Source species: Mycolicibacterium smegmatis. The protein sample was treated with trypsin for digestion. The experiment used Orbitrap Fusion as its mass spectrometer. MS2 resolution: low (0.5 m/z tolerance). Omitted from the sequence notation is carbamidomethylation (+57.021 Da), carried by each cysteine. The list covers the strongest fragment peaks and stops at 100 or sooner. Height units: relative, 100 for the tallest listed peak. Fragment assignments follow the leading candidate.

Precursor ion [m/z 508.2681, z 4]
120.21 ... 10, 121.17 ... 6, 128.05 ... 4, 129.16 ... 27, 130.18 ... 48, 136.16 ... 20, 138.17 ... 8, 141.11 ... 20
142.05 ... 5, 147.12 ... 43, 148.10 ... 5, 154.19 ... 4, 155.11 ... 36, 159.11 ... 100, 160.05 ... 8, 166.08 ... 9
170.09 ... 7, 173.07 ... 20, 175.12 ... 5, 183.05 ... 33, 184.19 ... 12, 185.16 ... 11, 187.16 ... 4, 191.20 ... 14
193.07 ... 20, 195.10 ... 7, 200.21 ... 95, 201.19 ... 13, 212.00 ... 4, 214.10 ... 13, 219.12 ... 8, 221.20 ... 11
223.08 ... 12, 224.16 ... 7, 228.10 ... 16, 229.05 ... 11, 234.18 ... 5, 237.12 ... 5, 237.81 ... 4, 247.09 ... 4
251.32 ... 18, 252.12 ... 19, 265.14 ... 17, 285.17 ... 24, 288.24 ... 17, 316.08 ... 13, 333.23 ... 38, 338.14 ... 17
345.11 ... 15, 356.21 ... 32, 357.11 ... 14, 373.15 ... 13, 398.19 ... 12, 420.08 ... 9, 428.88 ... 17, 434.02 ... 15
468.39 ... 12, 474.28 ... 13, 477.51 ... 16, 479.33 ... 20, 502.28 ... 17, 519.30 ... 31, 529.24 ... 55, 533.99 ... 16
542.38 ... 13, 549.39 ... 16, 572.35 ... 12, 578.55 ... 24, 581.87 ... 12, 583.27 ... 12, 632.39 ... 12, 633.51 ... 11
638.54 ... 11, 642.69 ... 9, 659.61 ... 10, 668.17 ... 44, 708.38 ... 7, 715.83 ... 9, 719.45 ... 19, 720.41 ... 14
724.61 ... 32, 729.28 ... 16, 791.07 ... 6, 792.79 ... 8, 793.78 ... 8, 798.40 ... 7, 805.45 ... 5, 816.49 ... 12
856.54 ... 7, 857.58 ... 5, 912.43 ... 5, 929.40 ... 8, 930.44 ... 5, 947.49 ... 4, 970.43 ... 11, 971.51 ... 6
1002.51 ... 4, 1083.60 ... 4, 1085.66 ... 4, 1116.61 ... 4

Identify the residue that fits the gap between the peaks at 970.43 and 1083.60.
For a gap of 113.17, the match is leucine or isoleucine (L/I), with residue mass 113.08.

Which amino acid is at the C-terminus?
Lysine, written K.

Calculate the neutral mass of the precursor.
Mass (neutral) 2029.043 Da, computed as (m/z − 1.00728) × 4.

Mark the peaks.
ion	m/z
y1+	147.12
y2+	333.23
y3+	519.30
y4+	632.39
y5+	719.45
y6+	856.54
y6++	428.88
y7+	970.43
y8+	1083.60
y8++	542.38
y11++	668.17
y12++	724.61
y13+++	529.24
b2+	228.10
b5+	583.27
b9+	947.49
b9++	474.28
y1-H2O+	129.16
y3-NH3+	502.28
a2+	200.21
immonium F	120.21
immonium W	159.11
y7+ M+1	971.51

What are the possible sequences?
NLAFHLGGHINHSIWWK 0.99

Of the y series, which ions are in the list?
y1, y2, y3, y4, y5, y6, y7, y8, y11, y12 and y13.

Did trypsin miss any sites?
No missed sites.